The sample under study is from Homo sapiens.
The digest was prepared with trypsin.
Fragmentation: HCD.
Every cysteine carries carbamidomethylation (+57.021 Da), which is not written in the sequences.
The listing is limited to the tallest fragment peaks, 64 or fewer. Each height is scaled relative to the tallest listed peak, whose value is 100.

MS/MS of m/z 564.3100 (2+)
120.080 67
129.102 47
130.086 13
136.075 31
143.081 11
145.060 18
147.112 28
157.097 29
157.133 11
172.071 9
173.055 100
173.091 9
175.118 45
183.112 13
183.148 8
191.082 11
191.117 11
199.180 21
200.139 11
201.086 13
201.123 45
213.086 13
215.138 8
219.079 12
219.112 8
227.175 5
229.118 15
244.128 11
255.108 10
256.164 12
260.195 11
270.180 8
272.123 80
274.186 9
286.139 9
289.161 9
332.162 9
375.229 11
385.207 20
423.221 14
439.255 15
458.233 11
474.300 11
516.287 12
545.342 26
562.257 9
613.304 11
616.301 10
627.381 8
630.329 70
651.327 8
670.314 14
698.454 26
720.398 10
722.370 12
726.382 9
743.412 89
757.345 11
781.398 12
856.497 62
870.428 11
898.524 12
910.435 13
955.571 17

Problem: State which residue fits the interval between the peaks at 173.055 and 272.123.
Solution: A gap of 99.068 fits valine (V), residue mass 99.068.

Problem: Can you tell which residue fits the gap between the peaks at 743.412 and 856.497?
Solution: The peaks are 113.085 apart, matching leucine or isoleucine (L/I) with residue mass 113.084.

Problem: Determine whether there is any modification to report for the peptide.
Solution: Yes. Mods: carbamylation on the N-terminus.

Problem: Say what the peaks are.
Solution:
175.12  y1+ +R
289.16  y2+ +N
516.29  y4+ +NI
630.33  y5+ +N
743.41  y6+ +I
856.50  y7+ +L
955.57  y8+ +V
173.06  b1+ +[Carbamyl]-E
272.12  b2+ +V
385.21  b3+ +L
726.38  b6+ +INN
613.30  y5-NH3+
145.06  a1+
244.13  a2+
199.18  internal LI-CO
227.18  internal LI

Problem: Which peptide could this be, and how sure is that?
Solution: [Carbamyl]-EVLINNINR [0.99]

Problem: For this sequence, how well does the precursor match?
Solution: Referenced to the computed m/z of 564.3120, the error is -3.6 ppm.

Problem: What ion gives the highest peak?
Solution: m/z 173.055: b1+, the first residue (E), charge 1+.

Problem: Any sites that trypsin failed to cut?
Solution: No site was missed.